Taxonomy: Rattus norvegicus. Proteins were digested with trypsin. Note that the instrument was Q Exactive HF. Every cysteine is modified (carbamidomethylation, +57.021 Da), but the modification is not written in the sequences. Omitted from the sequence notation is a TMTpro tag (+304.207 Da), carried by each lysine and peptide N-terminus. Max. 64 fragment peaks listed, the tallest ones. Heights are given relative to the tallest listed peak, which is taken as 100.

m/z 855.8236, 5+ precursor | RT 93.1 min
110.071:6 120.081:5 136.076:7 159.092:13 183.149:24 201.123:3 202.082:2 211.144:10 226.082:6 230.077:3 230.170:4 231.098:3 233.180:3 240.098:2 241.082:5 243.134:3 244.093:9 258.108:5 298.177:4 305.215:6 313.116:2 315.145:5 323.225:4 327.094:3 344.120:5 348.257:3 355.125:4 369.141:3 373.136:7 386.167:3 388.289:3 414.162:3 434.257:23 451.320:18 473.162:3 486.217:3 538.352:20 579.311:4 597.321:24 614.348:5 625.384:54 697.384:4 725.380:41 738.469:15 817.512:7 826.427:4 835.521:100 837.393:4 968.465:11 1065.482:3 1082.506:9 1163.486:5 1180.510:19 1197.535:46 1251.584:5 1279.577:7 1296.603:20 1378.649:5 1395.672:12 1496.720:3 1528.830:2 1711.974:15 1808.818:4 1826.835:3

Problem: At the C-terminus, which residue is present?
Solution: K, lysine.

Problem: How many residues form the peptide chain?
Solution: 31 residues.

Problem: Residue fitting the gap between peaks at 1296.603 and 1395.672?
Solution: The peaks are 99.069 apart, matching valine (V) with residue mass 99.068.

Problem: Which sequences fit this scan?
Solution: EYQENNDVVTENSMWQEQILENEEAIPLSSK, 99%

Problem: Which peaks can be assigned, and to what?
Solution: 451.320 = y1 +K, 538.352 = y2 +S, 625.384 = y3 +S, 738.469 = y4 +L, 835.521 = y5 +P, 434.257 = b1 +E, 597.321 = b2 +Y, 725.380 = b3 +Q, 968.465 = b5 +EN, 1082.506 = b6 +N, 1197.535 = b7 +D, 1296.603 = b8 +V, 1395.672 = b9 +V, 1496.720 = b10 +T, 1826.835 = b13 +ENS, 817.512 = y5-H2O, 579.311 = b2-H2O, 837.393 = b4-NH3, 1065.482 = b6-NH3, 1180.510 = b7-NH3, 1279.577 = b8-NH3, 1378.649 = b9-NH3, 1808.818 = b13-H2O, 697.384 = a3, 183.149 = internal IP-CO, 201.123 = internal VT, 202.082 = internal NS, 211.144 = internal IP, 226.082 = internal EN-H2O, 230.077 = internal ND, 231.098 = internal TE, 240.098 = internal QE-H2O, 243.134 = internal LE, 244.093 = internal EN, 258.108 = internal QE, 298.177 = internal PLS, 315.145 = internal WQ, 344.120 = internal NND, 355.125 = internal ENE-H2O, 373.136 = internal ENE, 386.167 = internal QEQ, 473.162 = internal ENND, 486.217 = internal LENE, 136.076 = imm Y, 159.092 = imm W, 305.215 = intact tag

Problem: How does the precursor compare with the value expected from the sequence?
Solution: Compared with the calculated m/z (855.8237), the error amounts to -0.1 ppm.

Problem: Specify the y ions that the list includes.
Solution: y1, y2, y3, y4 and y5.